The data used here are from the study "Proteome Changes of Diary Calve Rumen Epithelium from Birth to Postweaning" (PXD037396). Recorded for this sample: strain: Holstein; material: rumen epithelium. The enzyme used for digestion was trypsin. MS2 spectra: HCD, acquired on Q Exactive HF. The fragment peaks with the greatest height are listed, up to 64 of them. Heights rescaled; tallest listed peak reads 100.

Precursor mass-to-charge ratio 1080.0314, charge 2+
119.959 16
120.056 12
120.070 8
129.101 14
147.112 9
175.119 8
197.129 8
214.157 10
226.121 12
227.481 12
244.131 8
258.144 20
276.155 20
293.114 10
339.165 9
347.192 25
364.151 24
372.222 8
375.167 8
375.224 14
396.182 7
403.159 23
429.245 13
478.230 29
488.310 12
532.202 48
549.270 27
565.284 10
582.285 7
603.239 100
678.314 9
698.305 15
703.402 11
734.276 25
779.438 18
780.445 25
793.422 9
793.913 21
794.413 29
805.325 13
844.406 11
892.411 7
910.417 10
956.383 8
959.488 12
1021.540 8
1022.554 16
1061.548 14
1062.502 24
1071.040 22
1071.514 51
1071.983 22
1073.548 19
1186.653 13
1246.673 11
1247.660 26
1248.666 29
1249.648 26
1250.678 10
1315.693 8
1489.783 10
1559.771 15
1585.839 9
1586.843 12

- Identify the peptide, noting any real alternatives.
  QLDDKDEEINQQSQLVEK
Chance of being right: 0.99

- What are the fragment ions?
  147.112 [y1] | 276.155 [y2] | 375.224 [y3] | 488.310 [y4] | 703.402 [y6] | 1073.548 [y9] | 1186.653 [y10] | 1315.693 [y11] | 1559.771 [y13] | 129.101 [y1-H2O] | 258.144 [y2-H2O] | 339.165 [b3-H2O] | 582.285 [b5-H2O] | 698.305 [b6-NH3] | 956.383 [b8-NH3] | 214.157 [a2] | 1071.040 [precursor-H2O(2+)] | 1071.514 [precursor-NH3(2+)]

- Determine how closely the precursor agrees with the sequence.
  Calculated m/z: 1080.0268; error: +4.3 ppm.